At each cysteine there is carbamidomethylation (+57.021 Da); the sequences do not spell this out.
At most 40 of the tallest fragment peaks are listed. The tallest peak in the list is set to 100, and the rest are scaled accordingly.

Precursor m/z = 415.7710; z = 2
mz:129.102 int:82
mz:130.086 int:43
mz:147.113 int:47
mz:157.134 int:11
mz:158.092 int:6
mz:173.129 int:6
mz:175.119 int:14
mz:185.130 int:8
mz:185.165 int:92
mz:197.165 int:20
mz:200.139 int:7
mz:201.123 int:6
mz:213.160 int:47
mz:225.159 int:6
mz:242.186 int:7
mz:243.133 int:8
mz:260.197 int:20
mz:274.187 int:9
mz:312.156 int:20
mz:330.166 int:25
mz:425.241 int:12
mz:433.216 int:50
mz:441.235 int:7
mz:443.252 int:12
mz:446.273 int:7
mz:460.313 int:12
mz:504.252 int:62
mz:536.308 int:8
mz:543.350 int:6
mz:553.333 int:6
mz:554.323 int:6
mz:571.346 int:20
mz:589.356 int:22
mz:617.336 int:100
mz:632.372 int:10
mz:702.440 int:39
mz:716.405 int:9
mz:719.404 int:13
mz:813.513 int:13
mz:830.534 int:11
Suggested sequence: KLESLIK, likely, 80%; KLESLLK, long shot, 10%; KLESIIK, long shot, 10%
The sequence fits with Ile and with Leu.
Precursor neutral mass: 829.527 Da
Matched peaks, assuming the first: y1-H2O at 129.10, y1-NH3 at 130.09, y1 at 147.11, b2-NH3 at 225.16, b2 at 242.19, y2 at 260.20, int. LES-H2O at 312.16, int. LES at 330.17, b4-NH3 at 441.24, int. LESL at 443.25, y4 at 460.31, a5 at 543.35, b5-H2O at 553.33, b5-NH3 at 554.32, b5 at 571.35, y5 at 589.36, y6 at 702.44, precursor at 830.53

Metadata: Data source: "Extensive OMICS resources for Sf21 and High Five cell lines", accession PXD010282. Species in the dataset: Spodoptera frugiperda and Trichoplusia ni. Conditions of this sample: strain: Sf21; material: cells; extract: tryptic peptides, high pH reversed-phase prefractionated; method: MaxQuant Andromeda peak list, HCD FTMS. The proteins had been digested by trypsin. Processing: isotope clusters collapsed and converted to charge 1; other peaks left as measured.